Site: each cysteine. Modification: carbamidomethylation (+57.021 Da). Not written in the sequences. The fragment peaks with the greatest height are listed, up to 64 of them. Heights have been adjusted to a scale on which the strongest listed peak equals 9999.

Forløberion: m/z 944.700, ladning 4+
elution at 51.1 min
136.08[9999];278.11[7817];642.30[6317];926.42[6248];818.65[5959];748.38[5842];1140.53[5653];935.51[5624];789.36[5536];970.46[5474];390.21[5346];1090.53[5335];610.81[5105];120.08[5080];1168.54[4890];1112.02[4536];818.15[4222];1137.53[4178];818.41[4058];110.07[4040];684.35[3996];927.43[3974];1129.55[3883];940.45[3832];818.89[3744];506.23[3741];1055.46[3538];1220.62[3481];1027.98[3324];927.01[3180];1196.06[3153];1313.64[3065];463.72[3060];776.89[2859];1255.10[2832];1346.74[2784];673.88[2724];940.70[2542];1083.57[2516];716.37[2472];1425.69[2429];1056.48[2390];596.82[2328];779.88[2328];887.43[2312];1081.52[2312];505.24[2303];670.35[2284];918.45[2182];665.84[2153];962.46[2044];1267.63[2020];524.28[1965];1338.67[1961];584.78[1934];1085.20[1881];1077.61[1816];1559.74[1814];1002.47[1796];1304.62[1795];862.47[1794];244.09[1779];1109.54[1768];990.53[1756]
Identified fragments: 390.21 is y3 | 505.24 is y4 | 642.30 is y5 | 789.36 is y6 | 926.42 is y7 | 463.72 is y7(2+) | 1055.46 is y8 | 1168.54 is y9 | 584.78 is y9(2+) | 1267.63 is y10 | 1338.67 is y11 | 779.88 is y13(2+) | 970.46 is y16(2+) | 1027.98 is y17(2+) | 1112.02 is y19(2+) | 1140.53 is y20(2+) | 1090.53 is y28(3+) | 278.11 is b2 | 506.23 is b4 | 887.43 is b7 | 1083.57 is b9 | 1220.62 is b10 | 610.81 is b10(2+) | 684.35 is b11(2+) | 748.38 is b12(2+) | 776.89 is b13(2+) | 918.45 is b16(2+) | 1137.53 is b20(2+) | 1196.06 is y21-NH3(2+) | 110.07 is immonium H | 120.08 is immonium F | 136.08 is immonium Y
First choice: YNLDPQRPVHFQGPADSFFGYAVLEHFHDNTR via the M+1 peak
ID confidence: 80%
Not ruled out: YNLDPQRPVHFQ[+0.9840]GPADSFFGYAVLEHFHDNTR, 10%
Either deamidation, or the instrument picked a heavier isotope.
Protein match: Integrin alpha-9 (ITGA9, Q13797); Residues: 30-61; Protein's organism: Homo sapiens

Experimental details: This one is from Homo sapiens. These are HCD spectra.